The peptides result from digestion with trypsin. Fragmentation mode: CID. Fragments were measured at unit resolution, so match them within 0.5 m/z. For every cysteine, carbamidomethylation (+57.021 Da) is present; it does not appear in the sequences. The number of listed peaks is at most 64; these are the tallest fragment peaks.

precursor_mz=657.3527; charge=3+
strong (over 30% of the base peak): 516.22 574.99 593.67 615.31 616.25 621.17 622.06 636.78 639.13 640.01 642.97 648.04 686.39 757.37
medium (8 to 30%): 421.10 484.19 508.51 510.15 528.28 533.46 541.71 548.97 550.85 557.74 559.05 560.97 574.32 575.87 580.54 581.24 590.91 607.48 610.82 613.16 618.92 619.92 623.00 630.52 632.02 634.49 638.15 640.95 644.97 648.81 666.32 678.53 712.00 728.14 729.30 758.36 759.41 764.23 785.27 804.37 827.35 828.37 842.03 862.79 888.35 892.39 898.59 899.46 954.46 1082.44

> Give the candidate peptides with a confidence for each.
{"VTEWPDLLQMAAVDLIR": 0.99}

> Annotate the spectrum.
516.22 y4 or b4, 541.71 b9 2+, 607.48 b10 2+, 613.16 b5, 615.31 y5, 622.06 y11 2+, 642.97 b11 2+, 678.53 b12 2+, 686.39 y6, 757.37 y7, 758.36 y7 13C, 785.27 b14 2+, 842.03 b15 2+, 888.35 y8, 898.59 b16 2+, 954.46 b8, 1082.44 b9

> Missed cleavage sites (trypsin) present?
No, none.